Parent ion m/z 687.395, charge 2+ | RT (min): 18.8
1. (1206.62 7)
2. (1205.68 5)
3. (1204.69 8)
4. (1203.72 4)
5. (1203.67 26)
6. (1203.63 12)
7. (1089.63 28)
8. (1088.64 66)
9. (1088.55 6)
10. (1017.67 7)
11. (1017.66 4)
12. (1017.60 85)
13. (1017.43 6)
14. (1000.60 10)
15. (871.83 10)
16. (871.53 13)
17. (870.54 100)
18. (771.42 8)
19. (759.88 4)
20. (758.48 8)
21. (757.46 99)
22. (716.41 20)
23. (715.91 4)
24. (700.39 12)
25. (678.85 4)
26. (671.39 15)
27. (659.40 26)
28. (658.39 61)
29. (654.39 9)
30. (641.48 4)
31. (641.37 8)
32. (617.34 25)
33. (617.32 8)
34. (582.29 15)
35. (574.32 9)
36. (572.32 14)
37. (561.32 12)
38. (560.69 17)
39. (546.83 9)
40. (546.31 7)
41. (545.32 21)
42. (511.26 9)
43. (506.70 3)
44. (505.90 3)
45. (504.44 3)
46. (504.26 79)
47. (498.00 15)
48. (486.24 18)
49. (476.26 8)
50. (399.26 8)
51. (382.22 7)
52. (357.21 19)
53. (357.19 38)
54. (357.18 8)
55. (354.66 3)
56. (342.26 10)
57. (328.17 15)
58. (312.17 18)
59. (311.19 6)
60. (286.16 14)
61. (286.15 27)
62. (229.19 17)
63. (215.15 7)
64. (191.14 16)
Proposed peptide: [+57.0215]-LDAFLVLEQLR [85%]
PTMs: carbamidomethylation on the N-terminus; Chemical formula: C63H104N16O18; Explained intensity: 50%; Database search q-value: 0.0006; Observed mass: 1372.775 Da; Stretches of unproven order: L7-R11
Peak assignments: 357.18 = b3+; 486.24 = b4-H2O+; 504.26 = b4+; 617.32 = b5+; 641.37 = y5-NH3+; 658.39 = y5+; 716.41 = b6+; 757.46 = y6+; 870.54 = y7+; 1000.60 = y8-NH3+; 1017.60 = y8+; 1088.64 = y9+; 1203.67 = y10+

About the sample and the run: Sample from Mus musculus. Anti-FLAG immunoprecipitation of testis lysates, or biotin proximity labelling (250 µM biotin, 16 h) of cauda epididymal sperm followed by streptavidin pull-down; nanoLC C18 reversed-phase coupled to a timsTOF Pro, Mascot/SwissProt search, Scaffold quantification. Conditions of this sample: method: nanoLC-MS/MS, timsTOF Pro. Proteolysis: trypsin.